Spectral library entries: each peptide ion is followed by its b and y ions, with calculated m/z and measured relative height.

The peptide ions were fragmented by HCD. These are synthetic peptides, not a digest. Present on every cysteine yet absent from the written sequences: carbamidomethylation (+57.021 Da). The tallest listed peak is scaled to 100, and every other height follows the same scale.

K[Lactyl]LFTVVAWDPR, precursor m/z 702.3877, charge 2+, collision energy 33
175.1190, int 16 [y1]
272.1717, int 100 [y2]
314.2074, int 15 [b2]
387.1987, int 2 [y3]
416.2524, int 1 [b7^2]
461.2758, int 12 [b3]
562.3235, int 2 [b4]
573.2780, int 1 [y4]
644.3151, int 6 [y5]
743.3835, int 12 [y6]
831.4974, int 2 [b7]
842.4519, int 9 [y7]
943.4996, int 13 [y8]
1090.5680, int 21 [y9]
1203.6521, int 4 [y10]

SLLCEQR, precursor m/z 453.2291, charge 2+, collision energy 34
175.1190, int 17 [y1]
201.1234, int 31 [b2]
296.6290, int 2 [y4^2]
303.1775, int 23 [y2]
314.2074, int 1 [b3]
353.1711, int 3 [y5^2]
409.7131, int 1 [y6^2]
432.2201, int 17 [y3]
592.2508, int 81 [y4]
705.3348, int 100 [y5]
818.4189, int 2 [y6]

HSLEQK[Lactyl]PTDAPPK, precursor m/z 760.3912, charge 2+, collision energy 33
147.1128, int 6 [y1]
225.0982, int 38 [b2]
244.1656, int 31 [y2]
338.1823, int 9 [b3]
341.2183, int 100 [y3]
398.2034, int 3 [b6^2]
412.2554, int 41 [y4]
467.2249, int 11 [b4]
527.2824, int 3 [y5]
554.7671, int 1 [b9^2]
590.2856, int 2 [b10^2]
595.2834, int 10 [b5]
725.3828, int 28 [y7]
795.3995, int 43 [b6]
925.4989, int 8 [y8]
993.5000, int 1 [b8]
1053.5575, int 4 [y9]
1108.5270, int 19 [b9]
1179.5641, int 25 [b10]
1182.6001, int 7 [y10]
1295.6842, int 13 [y11]
1382.7162, int 12 [y12]

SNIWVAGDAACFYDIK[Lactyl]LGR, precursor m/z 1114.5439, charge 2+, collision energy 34
175.1190, int 100 [y1]
202.0822, int 23 [b2]
232.1404, int 29 [y2]
315.1663, int 10 [b3]
501.2456, int 7 [b4]
600.3140, int 13 [b5]
658.4246, int 12 [y5]
773.4516, int 19 [y6]

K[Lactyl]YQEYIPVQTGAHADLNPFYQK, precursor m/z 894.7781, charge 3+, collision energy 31
147.1128, int 23 [y1]
275.1714, int 13 [y2]
364.1867, int 40 [b2]
438.2347, int 17 [y3]
492.2453, int 19 [b3]
585.3031, int 16 [y4]
611.3112, int 2 [b9^2]
616.8066, int 2 [y10^2]
621.2878, int 14 [b4]
652.3251, int 2 [y11^2]
682.3559, int 25 [y5]
784.3512, int 12 [b5]
794.3937, int 1 [b13^2]
795.3890, int 5 [y14^2]
796.3988, int 7 [y6]
844.9232, int 6 [y15^2]
893.4496, int 65 [y16^2]
897.4352, int 6 [b6]
909.4828, int 1 [y7]
949.9916, int 22 [y17^2]
994.4880, int 1 [b7]
1024.5098, int 2 [y8]
1031.5233, int 8 [y18^2]
1095.5470, int 10 [y9]
1204.5815, int 4 [b20^2]
1221.6150, int 1 [b9]
1232.6058, int 15 [y10]
1268.6108, int 6 [b21^2]
1322.6627, int 4 [b10]
1360.6644, int 100 [y12]
1461.7122, int 37 [y13]
1658.8173, int 2 [b14]
1688.8391, int 3 [y15]
1785.8918, int 3 [y16]

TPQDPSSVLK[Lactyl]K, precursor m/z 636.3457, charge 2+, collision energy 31
147.1128, int 38 [y1]
199.1077, int 27 [b2]
327.1663, int 10 [b3]
347.2289, int 26 [y2]
415.7527, int 13 [y7^2]
442.1932, int 51 [b4]
460.3130, int 22 [y3]
473.2662, int 12 [y8^2]
537.2955, int 4 [y9^2]
539.2460, int 1 [b5]
559.3813, int 7 [y4]
585.8219, int 65 [y10^2]
646.4134, int 7 [y5]
713.3101, int 2 [b7]
733.4454, int 6 [y6]
812.3785, int 4 [b8]
830.4982, int 100 [y7]
925.4625, int 5 [b9]
945.5251, int 49 [y8]
1073.5837, int 18 [y9]
1125.5786, int 1 [b10]